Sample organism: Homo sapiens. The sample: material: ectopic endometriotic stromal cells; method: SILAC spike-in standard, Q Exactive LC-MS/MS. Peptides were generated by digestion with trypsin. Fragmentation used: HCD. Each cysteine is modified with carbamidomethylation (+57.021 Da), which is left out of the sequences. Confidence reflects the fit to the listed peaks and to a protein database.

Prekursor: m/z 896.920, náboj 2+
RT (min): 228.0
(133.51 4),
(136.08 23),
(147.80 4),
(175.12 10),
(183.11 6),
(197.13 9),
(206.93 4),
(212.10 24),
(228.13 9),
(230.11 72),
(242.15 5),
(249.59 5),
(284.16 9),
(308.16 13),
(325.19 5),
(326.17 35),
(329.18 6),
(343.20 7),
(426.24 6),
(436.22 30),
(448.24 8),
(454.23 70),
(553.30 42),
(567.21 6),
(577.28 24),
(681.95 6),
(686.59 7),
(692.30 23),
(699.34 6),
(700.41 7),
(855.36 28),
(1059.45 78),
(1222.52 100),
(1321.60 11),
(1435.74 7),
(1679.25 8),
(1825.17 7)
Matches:
1) QITQVYGFYDECLR as its M+1 isotope	very likely
Modified residues: only the fixed ones; Formula: C80H118N20O25S; Calculated mass: 1790.8298 Da; Explained intensity: 80%; Cleavages seen: 10 of 13; Precursor neutral mass: 1791.825 Da (M+1 peak)
Fragment matches:
136.08 → immonium Y
175.12 → y1
212.10 → int(TQ-H2O)
228.13 → int(QV)
230.11 → int(TQ)
242.15 → b2
325.19 → b3-H2O
326.17 → b3-NH3
329.18 → int(TQV)
343.20 → b3
448.24 → y3
454.23 → b4-NH3
553.30 → b5-NH3
577.28 → y4
692.30 → y5
855.36 → y6
1059.45 → y8
1222.52 → y9
1321.60 → y10